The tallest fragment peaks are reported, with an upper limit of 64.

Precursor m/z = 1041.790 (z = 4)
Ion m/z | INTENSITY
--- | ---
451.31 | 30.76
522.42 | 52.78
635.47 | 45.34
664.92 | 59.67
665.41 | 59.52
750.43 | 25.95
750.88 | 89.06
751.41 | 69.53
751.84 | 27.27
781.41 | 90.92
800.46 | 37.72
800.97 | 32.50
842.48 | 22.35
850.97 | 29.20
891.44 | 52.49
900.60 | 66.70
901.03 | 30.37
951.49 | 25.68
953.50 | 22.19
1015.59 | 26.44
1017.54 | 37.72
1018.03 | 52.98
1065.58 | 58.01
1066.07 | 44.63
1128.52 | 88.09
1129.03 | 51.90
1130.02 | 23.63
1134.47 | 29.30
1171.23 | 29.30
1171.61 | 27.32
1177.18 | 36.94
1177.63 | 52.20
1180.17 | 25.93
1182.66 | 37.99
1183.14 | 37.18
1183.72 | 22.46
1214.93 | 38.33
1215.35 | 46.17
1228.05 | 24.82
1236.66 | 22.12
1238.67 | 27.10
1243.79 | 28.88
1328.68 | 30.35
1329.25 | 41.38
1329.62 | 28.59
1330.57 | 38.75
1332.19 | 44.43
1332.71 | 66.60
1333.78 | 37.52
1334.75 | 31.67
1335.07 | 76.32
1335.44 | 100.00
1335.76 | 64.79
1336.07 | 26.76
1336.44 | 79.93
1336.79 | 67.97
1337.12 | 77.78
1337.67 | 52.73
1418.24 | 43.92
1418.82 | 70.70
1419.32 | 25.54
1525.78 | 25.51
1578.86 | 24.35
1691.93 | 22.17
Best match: (+304.21)-MMVDK(+304.21)DGDVTVTNDGATILSMMDVDHQIAK(+304.21) selected as M+1, low, 50% / (+304.21)-MMVDK(+304.21)DGDVTVTN(+0.98)DGATILSMMDVDHQIAK(+304.21), very low, 15%
Annotation under the best match: y1 = 451.31; y2 = 522.42; y3 = 635.47; b6^2 = 664.92; b8^2 = 750.88; b4 = 781.41; b9^2 = 800.46; b10^2 = 850.97; y5 = 900.60; b12^2 = 951.49; y14^2 = 953.50; y6 = 1015.59; y16^2 = 1018.03; b14^2 = 1065.58; y26^3 = 1128.52; b26^3 = 1134.47; b17-H2O^2 or b27-H2O^3 = 1171.23; b27^3 = 1177.18; b17^2 = 1180.17; y19^2 = 1182.66; b28^3 = 1214.93; b18-H2O^2 or b18-NH3^2 = 1228.05; b18^2 = 1236.66; b29^3 = 1238.67; b6 = 1328.68; y22^2 = 1332.19; b20^2 = 1337.12; y24^2 = 1418.24; y11 = 1578.86; y12 or y26^2 = 1691.93

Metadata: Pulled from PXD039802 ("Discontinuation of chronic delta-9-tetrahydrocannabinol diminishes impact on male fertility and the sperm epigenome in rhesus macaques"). Source organism: Macaca mulatta. The sample: run type: fraction series; material: seminal fluid; mixed conditions: pre-THC, moderate THC, heavy THC and post-discontinuation samples plus pooled reference. Digest: trypsin. Spectra were acquired on Orbitrap Fusion. Fragment masses are of low resolution, good to about 0.5 m/z.